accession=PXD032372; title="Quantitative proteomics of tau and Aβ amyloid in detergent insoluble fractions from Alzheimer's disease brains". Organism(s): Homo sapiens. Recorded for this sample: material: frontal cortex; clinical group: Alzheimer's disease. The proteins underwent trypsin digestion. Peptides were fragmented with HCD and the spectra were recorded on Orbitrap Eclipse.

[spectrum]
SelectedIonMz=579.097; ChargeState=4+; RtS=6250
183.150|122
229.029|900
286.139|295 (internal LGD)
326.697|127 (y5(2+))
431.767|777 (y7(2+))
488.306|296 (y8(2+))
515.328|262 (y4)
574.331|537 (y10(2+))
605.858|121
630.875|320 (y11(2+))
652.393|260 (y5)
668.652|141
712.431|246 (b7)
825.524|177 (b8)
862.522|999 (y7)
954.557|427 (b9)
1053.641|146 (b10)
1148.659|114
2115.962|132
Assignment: KLAQTLGLEVLGDIPLHLNIR
Conf.: high
Molecular formula: C105H181N29O29 | Theoretical neutral mass: 2312.3580 Da | Explained intensity: 76% | Backbone bonds with an ion: 9 of 20 | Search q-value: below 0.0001 | Protein match: Iron-sulfur cluster transfer protein NUBPL (NUBPL, Q8TB37) | Location: 261-281 | Measured neutral mass: 2312.359 Da | Order not shown by the fragments: K1-G7, G12-D13, P15-L16, L18-R21